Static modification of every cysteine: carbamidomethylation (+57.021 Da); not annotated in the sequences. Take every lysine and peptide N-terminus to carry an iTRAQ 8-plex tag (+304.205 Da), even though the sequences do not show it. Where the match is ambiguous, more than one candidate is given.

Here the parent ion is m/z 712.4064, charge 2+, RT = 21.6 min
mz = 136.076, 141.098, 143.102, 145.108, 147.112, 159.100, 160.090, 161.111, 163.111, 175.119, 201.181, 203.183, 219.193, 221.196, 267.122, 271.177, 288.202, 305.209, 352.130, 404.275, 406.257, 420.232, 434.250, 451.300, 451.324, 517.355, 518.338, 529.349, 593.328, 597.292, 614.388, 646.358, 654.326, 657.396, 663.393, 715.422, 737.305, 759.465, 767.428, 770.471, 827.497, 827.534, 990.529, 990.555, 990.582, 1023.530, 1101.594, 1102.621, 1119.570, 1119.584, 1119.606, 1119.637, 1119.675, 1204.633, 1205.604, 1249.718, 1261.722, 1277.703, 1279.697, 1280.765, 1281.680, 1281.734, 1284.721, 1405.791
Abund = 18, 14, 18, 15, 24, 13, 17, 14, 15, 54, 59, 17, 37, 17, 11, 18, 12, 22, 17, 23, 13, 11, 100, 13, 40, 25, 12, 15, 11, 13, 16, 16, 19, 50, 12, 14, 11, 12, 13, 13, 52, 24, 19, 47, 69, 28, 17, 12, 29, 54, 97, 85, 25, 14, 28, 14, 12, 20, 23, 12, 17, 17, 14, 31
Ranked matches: {"EYGIGAQILR": 0.99}
PTMs: only the fixed ones
Molecular formula: C57[13C]7H106N17[15N]O18
Calculated mass: 1422.8138 Da
Mass error: -10.9 ppm
Cleavages seen: 7 of 9
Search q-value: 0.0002
Precursor neutral mass: 1422.798 Da
Order not shown by the fragments: G3-I4, G5-A6
Peak identities:
imm. Y 136.076
y_1 175.119
y_2-17 271.177
y_2 288.202
a_1 406.257
b_1 434.250
y_4 529.349
y_6 657.396
b_4 767.428
y_8 827.497
y_9 990.582
b_7 1023.530
b_8-17 1119.606
b_9 1249.718

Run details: The sample comes from Arachis hypogaea. The sample: run type: fraction series; material: shell; extract: high-pH reversed-phase peptide fraction; itraq channels: mixed treatment conditions. The digest was prepared with trypsin. Spectra were acquired on TripleTOF 5600.